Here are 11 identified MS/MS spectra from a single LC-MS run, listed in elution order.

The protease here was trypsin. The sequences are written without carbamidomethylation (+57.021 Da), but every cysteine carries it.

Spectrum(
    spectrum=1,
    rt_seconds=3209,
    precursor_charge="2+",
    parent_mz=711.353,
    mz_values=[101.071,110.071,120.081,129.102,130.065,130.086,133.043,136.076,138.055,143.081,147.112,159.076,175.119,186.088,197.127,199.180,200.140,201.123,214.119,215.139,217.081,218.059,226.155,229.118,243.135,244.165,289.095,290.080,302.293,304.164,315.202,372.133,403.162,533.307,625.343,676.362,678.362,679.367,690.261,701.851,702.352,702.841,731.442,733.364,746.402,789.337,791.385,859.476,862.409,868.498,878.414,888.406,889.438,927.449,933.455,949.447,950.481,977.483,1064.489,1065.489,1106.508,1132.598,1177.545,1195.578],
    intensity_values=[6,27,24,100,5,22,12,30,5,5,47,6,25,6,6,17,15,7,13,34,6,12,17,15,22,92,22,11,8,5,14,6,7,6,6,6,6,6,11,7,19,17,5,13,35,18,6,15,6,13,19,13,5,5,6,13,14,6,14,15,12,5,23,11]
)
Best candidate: CGATYHVVFAAPK as its M+1 isotope, 90%
Modified residues: only the fixed ones
Calculated mass: 1419.6969 Da
Measured neutral mass: 1420.691 Da (M+1 peak)
Assignments:
- 110.071: imm(H)
- 120.081: imm(F)
- 129.102: y1-H2O
- 130.086: y1-NH3
- 133.043: a1
- 136.076: imm(Y)
- 143.081: int. AA
- 147.112: y1
- 218.059: b2
- 226.155: y2-H2O
- 244.165: y2
- 289.095: b3
- 315.202: y3
- 372.133: b4-H2O
- 533.307: y5
- 690.261: b6
- 701.851: precursor-H2O++
- 702.352: precursor-H2O++ M+1
- 731.442: y7
- 789.337: b7
- 868.498: y8
- 888.406: b8
- 1106.508: b10
- 1177.545: b11

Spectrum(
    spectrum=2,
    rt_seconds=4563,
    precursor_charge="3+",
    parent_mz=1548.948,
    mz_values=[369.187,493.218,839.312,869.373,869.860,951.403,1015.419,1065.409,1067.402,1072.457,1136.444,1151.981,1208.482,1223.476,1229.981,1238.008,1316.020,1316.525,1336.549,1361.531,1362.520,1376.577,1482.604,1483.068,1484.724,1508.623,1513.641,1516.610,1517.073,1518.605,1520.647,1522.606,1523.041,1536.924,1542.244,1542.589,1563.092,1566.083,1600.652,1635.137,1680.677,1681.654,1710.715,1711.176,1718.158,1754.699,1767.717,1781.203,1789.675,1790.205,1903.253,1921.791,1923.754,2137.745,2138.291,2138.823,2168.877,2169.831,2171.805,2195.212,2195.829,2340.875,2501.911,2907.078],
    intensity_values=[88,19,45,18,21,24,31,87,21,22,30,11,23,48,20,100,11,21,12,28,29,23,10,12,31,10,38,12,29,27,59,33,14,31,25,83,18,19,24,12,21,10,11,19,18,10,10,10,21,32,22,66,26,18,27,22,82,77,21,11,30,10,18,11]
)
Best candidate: RPDFCPFQCPAHSHYELCGDSCPGSCPSLSAPEGCESACR as its M+2 isotope, 90%
Modified residues: only the fixed ones
Calculated mass: 4641.8382 Da
Taxon: Homo sapiens
Measured neutral mass: 4643.822 Da (M+2 peak)
Assignments:
- 369.187: b3
- 493.218: y4
- 839.312: y7
- 869.373: b14++
- 1015.419: b16++
- 1065.409: y9
- 1136.444: y10
- 1151.981: b18++
- 1208.482: b9
- 1223.476: y11
- 1238.008: b20++
- 1336.549: y12
- 1361.531: b22++
- 1376.577: b11
- 1513.641: b12
- 1520.647: y14
- 1542.589: precursor-NH3+++
- 1600.652: b13
- 1680.677: y15
- 1710.715: b29++
- 1718.158: y31++
- 1767.717: y16
- 1781.203: b31-NH3++
- 1789.675: y32-NH3++
- 1921.791: y18
- 2168.877: y20
- 2340.875: y22

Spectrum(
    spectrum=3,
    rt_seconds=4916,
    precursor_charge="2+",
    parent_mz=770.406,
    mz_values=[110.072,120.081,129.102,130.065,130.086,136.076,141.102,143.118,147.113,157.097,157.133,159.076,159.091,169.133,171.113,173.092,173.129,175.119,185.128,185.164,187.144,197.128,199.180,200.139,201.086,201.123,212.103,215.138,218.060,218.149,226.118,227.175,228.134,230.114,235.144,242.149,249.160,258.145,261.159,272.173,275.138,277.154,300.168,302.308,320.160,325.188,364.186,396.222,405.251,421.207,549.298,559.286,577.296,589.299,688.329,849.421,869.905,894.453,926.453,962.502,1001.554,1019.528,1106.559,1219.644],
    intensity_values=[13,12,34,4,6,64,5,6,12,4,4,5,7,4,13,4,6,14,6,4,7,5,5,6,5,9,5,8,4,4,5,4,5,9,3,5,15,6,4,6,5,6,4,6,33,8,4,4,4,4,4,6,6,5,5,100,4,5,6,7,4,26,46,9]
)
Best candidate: GVYISGLPYSAANAR as its M+1 isotope, 99%
Modified residues: none
Calculated mass: 1537.7889 Da
Measured neutral mass: 1538.797 Da (M+1 peak)
Assignments:
- 129.102: a2
- 136.076: imm(Y)
- 143.118: int. GL-CO
- 157.097: b2
- 159.076: int. SA
- 171.113: int. GL
- 173.129: int. IS-CO
- 175.119: y1
- 201.123: int. IS
- 212.103: int. SAA-H2O
- 230.114: int. SAA
- 249.160: int. YI-CO
- 258.145: int. ISG
- 277.154: int. YI
- 320.160: b3
- 364.186: int. YIS
- 421.207: int. YISG
- 559.286: b6-H2O
- 577.296: b6
- 589.299: y6
- 849.421: y8
- 962.502: y9
- 1019.528: y10
- 1106.559: y11
- 1219.644: y12

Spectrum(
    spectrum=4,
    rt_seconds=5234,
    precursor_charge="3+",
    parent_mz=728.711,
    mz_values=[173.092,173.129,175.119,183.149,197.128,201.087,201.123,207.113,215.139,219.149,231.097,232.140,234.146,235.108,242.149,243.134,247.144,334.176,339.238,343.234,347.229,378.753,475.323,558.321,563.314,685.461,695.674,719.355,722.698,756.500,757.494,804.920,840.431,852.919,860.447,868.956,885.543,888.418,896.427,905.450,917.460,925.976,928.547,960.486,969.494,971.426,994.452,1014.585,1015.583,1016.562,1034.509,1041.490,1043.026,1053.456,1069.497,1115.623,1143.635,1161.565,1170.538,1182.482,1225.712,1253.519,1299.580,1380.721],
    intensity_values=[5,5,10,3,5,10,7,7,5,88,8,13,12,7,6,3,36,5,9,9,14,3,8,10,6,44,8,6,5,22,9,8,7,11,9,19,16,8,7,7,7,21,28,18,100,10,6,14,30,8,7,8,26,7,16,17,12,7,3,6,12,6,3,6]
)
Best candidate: VFSNGADLSGVTEEAPLKLSK with a sodium ion in place of a proton (+21.982 Da); the site is not settled, 90%
Taxon: Homo sapiens
Measured neutral mass: 2183.111 Da
Assignments:
- 173.092: int. EA-CO
- 173.129: int. LS-CO
- 201.087: int. EA
- 201.123: int. LS
- 207.113: int. FS-CO
- 219.149: a2
- 231.097: int. TE
- 234.146: y2
- 235.108: int. FS
- 247.144: b2
- 334.176: b3
- 339.238: int. PLK
- 343.234: y6++
- 347.229: y3
- 378.753: y7++
- 475.323: y4
- 558.321: y10++
- 685.461: y6
- 722.698: precursor-H2O+++
- 756.500: y7
- 804.920: y15++
- 860.447: y17-NH3++
- 868.956: y17++
- 885.543: y8
- 917.460: y18-NH3++
- 925.976: y18++
- 960.486: y19-H2O++
- 969.494: y19++
- 1014.585: y9
- 1034.509: y20-NH3++
- 1043.026: y20++
- 1069.497: b11
- 1115.623: y10
- 1170.538: b12
- 1299.580: b13

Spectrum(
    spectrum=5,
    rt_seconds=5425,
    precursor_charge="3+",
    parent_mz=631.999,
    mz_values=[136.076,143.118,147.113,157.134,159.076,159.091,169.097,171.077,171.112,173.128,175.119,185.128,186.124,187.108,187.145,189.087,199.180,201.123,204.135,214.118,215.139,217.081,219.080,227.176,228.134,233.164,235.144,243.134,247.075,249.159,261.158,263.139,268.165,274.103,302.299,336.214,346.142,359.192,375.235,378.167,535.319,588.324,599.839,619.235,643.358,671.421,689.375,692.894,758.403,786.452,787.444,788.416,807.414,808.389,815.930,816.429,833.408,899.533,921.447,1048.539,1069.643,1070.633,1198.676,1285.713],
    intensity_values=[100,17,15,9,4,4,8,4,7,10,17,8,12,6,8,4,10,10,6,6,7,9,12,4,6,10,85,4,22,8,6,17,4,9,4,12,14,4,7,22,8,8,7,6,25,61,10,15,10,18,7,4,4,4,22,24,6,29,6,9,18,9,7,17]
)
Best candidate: YVDMVSEGILDPAKVTR as its M+1 isotope, 99%
Modified residues: none
Calculated mass: 1891.9713 Da
Measured neutral mass: 1892.975 Da (M+1 peak)
Assignments:
- 136.076: imm(Y)
- 143.118: int. GI-CO
- 169.097: int. PA
- 171.112: int. GI
- 173.128: int. VT-CO
- 175.119: y1
- 187.108: int. VS
- 189.087: int. SE-CO
- 199.180: int. IL-CO
- 201.123: int. VT
- 217.081: int. SE
- 219.080: int. DM-CO
- 227.176: int. IL
- 235.144: a2
- 247.075: int. DM
- 263.139: b2
- 274.103: int. SEG
- 336.214: y6++
- 346.142: int. VDM
- 375.235: y3
- 378.167: b3
- 535.319: y10++
- 599.839: y11++
- 643.358: y12++
- 671.421: y6
- 692.894: y13++
- 786.452: y7
- 807.414: y15-NH3++
- 815.930: y15++
- 816.429: y15++ M+1
- 899.533: y8
- 1069.643: y10
- 1198.676: y11
- 1285.713: y12

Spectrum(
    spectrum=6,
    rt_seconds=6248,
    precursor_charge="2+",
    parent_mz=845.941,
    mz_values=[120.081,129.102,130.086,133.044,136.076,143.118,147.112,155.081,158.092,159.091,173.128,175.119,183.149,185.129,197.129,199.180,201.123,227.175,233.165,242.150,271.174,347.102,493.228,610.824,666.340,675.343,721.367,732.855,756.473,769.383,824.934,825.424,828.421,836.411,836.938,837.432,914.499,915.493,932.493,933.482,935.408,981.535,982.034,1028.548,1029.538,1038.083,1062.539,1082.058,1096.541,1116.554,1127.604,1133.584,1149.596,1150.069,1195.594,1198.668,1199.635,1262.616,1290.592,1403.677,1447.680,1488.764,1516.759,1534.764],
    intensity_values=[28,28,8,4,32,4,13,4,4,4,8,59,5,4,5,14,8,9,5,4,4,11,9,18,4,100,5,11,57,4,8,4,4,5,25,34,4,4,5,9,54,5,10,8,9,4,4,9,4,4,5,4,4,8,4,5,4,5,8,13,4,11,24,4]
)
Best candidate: LLDEAQAGDNIGALLR, carrying a sodium ion in place of a proton (+21.982 Da) at an undetermined site, 90%
Measured neutral mass: 1689.867 Da
Assignments:
- 158.092: y1-NH3
- 175.119: y1
- 185.129: int. AL
- 199.180: a2
- 227.175: b2
- 242.150: int. IGA
- 271.174: y2-NH3
- 493.228: b4
- 666.340: y13-H2O++
- 675.343: y13++
- 732.855: y14++
- 756.473: y7
- 836.938: precursor-H2O++
- 837.432: precursor-NH3++
- 935.408: b9
- 1290.592: b13
- 1403.677: b14
- 1447.680: y14-NH3
- 1488.764: a15
- 1516.759: b15

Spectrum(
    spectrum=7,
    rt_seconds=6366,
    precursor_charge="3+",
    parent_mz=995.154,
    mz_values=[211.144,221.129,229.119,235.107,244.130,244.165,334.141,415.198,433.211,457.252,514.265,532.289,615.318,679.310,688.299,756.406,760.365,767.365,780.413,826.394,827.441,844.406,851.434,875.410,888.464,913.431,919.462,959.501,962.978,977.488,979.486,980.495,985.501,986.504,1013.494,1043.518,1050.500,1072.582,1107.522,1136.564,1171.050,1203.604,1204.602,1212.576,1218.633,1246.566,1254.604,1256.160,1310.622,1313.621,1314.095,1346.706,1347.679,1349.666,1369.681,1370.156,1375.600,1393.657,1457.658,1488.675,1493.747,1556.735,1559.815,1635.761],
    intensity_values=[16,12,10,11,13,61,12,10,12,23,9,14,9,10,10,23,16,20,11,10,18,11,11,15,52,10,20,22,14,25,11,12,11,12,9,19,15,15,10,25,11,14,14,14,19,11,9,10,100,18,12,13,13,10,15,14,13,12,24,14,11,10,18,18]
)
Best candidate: VRFEPMDANGEELFKFDSEVVGGAIPK as its M+2 isotope, 90%
Modified residues: none
Calculated mass: 2980.4641 Da
Measured neutral mass: 2982.440 Da (M+2 peak)
Assignments:
- 244.165: y2
- 532.289: b4
- 688.299: b12++
- 875.410: b7
- 1171.050: b20++
- 1218.633: y12
- 1246.566: b11
- 1346.706: y13
- 1369.681: b25++
- 1375.600: b12
- 1488.675: b13
- 1635.761: b14

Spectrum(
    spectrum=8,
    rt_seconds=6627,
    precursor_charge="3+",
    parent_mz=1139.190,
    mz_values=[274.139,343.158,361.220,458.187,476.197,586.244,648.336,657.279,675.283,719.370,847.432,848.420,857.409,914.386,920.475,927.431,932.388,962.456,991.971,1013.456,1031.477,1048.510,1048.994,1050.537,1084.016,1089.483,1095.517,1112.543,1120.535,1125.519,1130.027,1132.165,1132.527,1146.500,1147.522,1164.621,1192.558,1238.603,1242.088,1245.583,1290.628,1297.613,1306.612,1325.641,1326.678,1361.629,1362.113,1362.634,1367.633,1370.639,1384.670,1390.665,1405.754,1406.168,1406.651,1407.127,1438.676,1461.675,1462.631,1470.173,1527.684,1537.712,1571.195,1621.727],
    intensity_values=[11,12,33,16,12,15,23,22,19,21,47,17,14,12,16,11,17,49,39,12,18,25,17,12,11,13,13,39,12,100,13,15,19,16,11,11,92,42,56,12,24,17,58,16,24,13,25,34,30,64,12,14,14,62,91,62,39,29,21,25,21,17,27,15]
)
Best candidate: TATSDQAQEVCGAIRECVAEIYDQATADSVR as its M+1 isotope, 99%
Modified residues: only the fixed ones
Calculated mass: 3413.5464 Da
Measured neutral mass: 3414.548 Da (M+1 peak)
Assignments:
- 274.139: b3
- 343.158: b4-H2O
- 361.220: y3
- 458.187: b5-H2O
- 476.197: b5
- 586.244: b6-H2O
- 648.336: y6
- 657.279: b7-H2O
- 675.283: b7
- 719.370: y7
- 847.432: y8
- 914.386: b9-H2O
- 932.388: b9
- 962.456: y9
- 991.971: y17++
- 1013.456: b10-H2O
- 1031.477: b10
- 1048.510: y18++
- 1084.016: y19++
- 1112.543: y20++
- 1125.519: y10
- 1192.558: y21++
- 1238.603: y11
- 1242.088: y22++
- 1297.613: y23-H2O++
- 1306.612: y23++
- 1361.629: y24-H2O++
- 1362.113: y24-NH3++
- 1367.633: y12
- 1370.639: y24++
- 1406.168: y25++
- 1438.676: y13
- 1461.675: b27-NH3++
- 1470.173: b27++
- 1527.684: b28++
- 1571.195: b29++
- 1621.727: y29++

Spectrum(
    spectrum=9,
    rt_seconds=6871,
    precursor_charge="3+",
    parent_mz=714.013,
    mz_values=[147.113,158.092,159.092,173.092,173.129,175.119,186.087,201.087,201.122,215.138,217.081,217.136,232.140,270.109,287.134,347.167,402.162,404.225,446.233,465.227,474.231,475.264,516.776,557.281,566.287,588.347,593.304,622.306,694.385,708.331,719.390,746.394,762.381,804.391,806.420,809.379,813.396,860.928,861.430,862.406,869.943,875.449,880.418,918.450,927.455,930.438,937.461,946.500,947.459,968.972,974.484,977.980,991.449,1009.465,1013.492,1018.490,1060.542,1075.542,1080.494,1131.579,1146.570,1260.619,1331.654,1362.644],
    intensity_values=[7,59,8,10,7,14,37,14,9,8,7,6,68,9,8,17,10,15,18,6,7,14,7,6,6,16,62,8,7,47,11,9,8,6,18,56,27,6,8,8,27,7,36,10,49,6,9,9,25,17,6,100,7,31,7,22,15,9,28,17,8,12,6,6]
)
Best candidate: MPDLNAASLESAMSMIAGTAR as its M+3 isotope, 90%
Modified residues: none
Calculated mass: 2136.0013 Da
Measured neutral mass: 2139.017 Da (M+3 peak)
Assignments:
- 158.092: y1-NH3
- 175.119: y1
- 404.225: y4
- 475.264: y5
- 588.347: y6
- 719.390: y7
- 806.420: y8
- 937.461: y9

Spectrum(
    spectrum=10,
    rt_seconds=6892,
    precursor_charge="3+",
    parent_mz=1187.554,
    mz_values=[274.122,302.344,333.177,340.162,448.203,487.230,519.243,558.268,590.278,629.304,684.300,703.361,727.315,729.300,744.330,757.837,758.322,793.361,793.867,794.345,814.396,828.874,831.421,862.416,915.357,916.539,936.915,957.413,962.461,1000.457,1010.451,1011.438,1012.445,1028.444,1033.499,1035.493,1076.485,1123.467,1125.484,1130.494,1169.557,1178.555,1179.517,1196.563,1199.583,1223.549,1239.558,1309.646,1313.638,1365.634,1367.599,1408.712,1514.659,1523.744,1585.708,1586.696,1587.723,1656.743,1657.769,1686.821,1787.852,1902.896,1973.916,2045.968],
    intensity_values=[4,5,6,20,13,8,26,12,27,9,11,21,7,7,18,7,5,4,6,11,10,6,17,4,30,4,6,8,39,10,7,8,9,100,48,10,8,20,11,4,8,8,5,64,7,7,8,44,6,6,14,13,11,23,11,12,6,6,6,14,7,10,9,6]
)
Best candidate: AYGDAHNGEIPNQFAADTYDVLYAMQLAADDAK as its M+2 isotope, 90%
Modified residues: none
Calculated mass: 3557.6045 Da
Measured neutral mass: 3559.640 Da (M+2 peak)
Assignments:
- 274.122: b3-H2O
- 333.177: y3
- 340.162: int. PNQ
- 448.203: y4
- 487.230: int. PNQF
- 519.243: y5
- 558.268: int. PNQFA
- 590.278: y6
- 629.304: int. PNQFAA
- 684.300: b13++
- 703.361: y7
- 729.300: b7
- 757.837: b14++
- 793.361: b15++
- 793.867: b15++ M+1
- 814.396: y8-NH3
- 828.874: b16++
- 831.421: y8
- 915.357: b9
- 936.915: b18++
- 962.461: y9
- 1028.444: b10
- 1033.499: y10
- 1178.555: y11-H2O
- 1196.563: y11
- 1309.646: y12
- 1313.638: y24-H2O++
- 1367.599: b13
- 1408.712: y13
- 1514.659: b14
- 1523.744: y14
- 1585.708: b15
- 1656.743: b16
- 1787.852: y16
- 1902.896: y17
- 1973.916: y18

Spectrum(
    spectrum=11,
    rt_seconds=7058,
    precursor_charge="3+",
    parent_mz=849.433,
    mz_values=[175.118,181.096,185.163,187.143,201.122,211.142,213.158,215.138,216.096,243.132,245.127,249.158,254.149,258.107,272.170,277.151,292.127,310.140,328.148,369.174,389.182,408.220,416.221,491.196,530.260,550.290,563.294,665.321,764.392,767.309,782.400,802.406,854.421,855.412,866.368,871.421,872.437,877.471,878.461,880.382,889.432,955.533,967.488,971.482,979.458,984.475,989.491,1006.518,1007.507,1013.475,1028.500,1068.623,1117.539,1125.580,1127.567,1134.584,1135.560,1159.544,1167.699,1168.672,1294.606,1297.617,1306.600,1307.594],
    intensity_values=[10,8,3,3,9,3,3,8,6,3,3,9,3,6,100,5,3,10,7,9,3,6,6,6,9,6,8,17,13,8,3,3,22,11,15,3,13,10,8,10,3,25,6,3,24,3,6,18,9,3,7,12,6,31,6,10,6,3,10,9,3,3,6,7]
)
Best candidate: NPSNILYSIGTSYQELVDAAGGFK as its M+2 isotope, 90%
Modified residues: none
Calculated mass: 2543.2544 Da
Measured neutral mass: 2545.277 Da (M+2 peak)
Assignments:
- 277.151: y2-NH3
- 408.220: y4
- 550.290: y6
- 665.321: y7
- 764.392: y8
- 802.406: b7
- 871.421: b8-H2O
- 877.471: y9
- 889.432: b8
- 989.491: y10-NH3
- 1006.518: y10
- 1117.539: y11-NH3
- 1134.584: y11
- 1297.617: y12